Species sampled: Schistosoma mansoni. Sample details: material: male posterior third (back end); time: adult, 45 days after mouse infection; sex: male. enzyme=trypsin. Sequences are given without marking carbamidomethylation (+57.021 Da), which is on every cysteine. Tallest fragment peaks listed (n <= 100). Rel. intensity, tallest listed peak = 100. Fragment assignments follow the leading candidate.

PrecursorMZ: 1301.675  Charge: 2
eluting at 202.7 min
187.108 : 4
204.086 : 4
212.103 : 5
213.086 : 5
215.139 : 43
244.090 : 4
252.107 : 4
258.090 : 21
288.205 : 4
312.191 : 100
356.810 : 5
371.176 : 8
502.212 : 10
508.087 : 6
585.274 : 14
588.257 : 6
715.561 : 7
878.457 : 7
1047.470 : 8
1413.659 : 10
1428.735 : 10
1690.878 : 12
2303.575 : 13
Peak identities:
y3	312.191
b2	215.139
b14	1428.735
b16	1690.878
int. SV	187.108
int. HN	252.107
int. PC	258.090
int. PCI	371.176
int. PCIM	502.212
Sequence: TLLGSVSSYVVHNAYVPCIMVPPV
Estimated confidence: low, 60%
Not ruled out: other (low, 40%)
Measured neutral mass: 2601.335 Da